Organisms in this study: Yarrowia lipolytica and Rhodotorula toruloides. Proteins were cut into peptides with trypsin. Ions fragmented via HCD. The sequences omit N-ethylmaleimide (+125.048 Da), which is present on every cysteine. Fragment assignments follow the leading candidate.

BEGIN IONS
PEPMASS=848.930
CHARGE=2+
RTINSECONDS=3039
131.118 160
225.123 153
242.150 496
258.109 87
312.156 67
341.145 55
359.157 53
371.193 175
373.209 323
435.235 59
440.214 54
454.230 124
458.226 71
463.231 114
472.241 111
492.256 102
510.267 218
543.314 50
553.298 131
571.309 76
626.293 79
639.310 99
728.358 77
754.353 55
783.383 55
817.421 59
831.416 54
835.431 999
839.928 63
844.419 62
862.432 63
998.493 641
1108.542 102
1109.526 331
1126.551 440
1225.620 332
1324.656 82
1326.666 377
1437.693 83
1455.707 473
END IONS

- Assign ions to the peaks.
  y3 373.209
y4 510.267
y5 639.310
y7 835.431
y8 998.493
y9 1126.551
y10 1225.620
y11 1326.666
y12 1455.707
y12++ 728.358
b2 242.150
b3 371.193
b4 472.241
b5 571.309
b7 862.432
b11 1324.656
y4-H2O 492.256
y7-H2O 817.421
y9-H2O 1108.542
y9-NH3 1109.526
y12-H2O 1437.693
y13-H2O++ 783.383
b2-NH3 225.123
b4-H2O 454.230
b5-H2O 553.298
b7-H2O 844.419
a5 543.314
precursor-H2O++ 839.928
internal QE 258.109
internal QET-H2O 341.145
internal QET 359.157
internal QETV 458.226
internal PVEH 463.231

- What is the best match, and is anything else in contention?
  LQETVQYPVEHPEK
Estimated confidence: very strong